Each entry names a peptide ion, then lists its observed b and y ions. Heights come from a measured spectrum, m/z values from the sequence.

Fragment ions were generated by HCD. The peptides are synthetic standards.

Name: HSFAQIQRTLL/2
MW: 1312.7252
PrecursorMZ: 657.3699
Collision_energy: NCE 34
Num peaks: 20
132.102 17 y1
225.098 999 b2
245.186 17 y2
372.167 145 b3
443.204 90 b4
484.757 63 b8^2+
502.335 80 y4
535.281 114 b9^2+
571.262 78 b5
591.823 122 b10^2+
630.393 169 y5
684.346 40 b6
743.477 172 y6
812.405 16 b7
871.536 179 y7
942.573 375 y8
968.506 6 b8
1069.554 7 b9
1089.641 679 y9
1176.674 749 y10

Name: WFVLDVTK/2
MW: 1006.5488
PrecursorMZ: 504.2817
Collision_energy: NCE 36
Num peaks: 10
147.113 380 y1
248.160 999 y2
334.155 264 b2
347.229 607 y3
433.223 36 b3
462.256 618 y4
575.340 819 y5
674.408 936 y6
760.403 11 b6
821.477 659 y7

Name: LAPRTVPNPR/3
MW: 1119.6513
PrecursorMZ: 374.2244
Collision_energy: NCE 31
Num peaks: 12
175.119 152 y1
185.128 106 b2
242.137 55 y4^2+
272.172 82 y2
386.215 49 y3
468.772 999 y8^2+
483.267 192 y4
504.291 321 y9^2+
539.330 31 b5
582.336 15 y5
638.398 21 b6
683.383 59 y6

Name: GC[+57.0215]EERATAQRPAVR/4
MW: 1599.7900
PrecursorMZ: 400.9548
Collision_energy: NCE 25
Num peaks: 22
175.119 11 y1
218.059 51 b2
221.642 3 y4^2+
274.187 1 y2
299.693 2 y5^2+
300.179 1 y8^3+
316.626 2 b5^2+
345.224 1 y3
347.102 3 b3
352.145 1 b6^2+
363.722 11 y6^2+
375.892 31 y10^3+
399.241 50 y7^2+
418.906 185 y11^3+
442.277 20 y4
449.764 35 y8^2+
461.920 999 y12^3+
476.233 1 b13^3+
485.283 23 y9^2+
515.263 67 y13^3+
632.246 2 b5
703.283 2 b6